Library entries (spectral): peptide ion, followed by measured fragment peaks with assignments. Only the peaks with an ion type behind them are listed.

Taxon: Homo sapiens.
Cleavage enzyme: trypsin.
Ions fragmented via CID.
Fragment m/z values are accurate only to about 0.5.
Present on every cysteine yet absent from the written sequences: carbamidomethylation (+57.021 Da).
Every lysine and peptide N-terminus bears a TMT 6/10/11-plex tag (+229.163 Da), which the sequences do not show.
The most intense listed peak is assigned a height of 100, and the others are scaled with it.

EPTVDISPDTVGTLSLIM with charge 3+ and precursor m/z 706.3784
263.0 20 y2+
376.2 42 y3+
377.2 11 y3+ isotope
442.8 44 b6++
463.2 9 y4+
486.3 100 b7++
557.2 9 b3+
576.2 12 y5+
683.2 37 b11-H2O++
692.4 21 b11++
734.4 18 y7+
771.4 48 b5+ or b13++
819.0 29 b14-H2O++
827.8 13 b14++
833.4 7 y8+
862.5 12 b15-H2O++
884.4 36 b6+
885.5 7 b6+ isotope
919.1 62 b16-H2O++
928.0 17 b16++
971.5 50 b7+
984.5 92 b17++
1146.4 23 y11+
Certainty: 0.99

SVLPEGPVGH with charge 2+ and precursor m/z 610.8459
213.0 33 y2+
409.2 18 y4+
416.1 18 b2+
466.2 65 y5+
529.2 89 b3+
530.1 12 b3+ isotope
601.9 100 p-H2O++
692.2 44 y7+
755.3 87 b5+
805.2 11 y8+
812.4 46 b6+
1008.5 55 b8+
1065.7 94 b9+
Certainty: 0.98

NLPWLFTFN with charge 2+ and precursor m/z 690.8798
280.1 16 y2+
381.1 37 y3+
381.9 4 y3+ isotope
457.3 18 b2+
528.3 38 y4+
641.2 22 y5+
642.2 3 y5+ isotope
681.9 26 p-H2O++
740.3 22 b4+
741.2 3 b4+ isotope
853.3 41 b5+
854.4 8 b5+ isotope
924.2 14 y7+
925.3 4 y7+ isotope
1000.6 100 b6+
1101.5 25 b7+
1102.6 6 b7+ isotope
Certainty: 0.99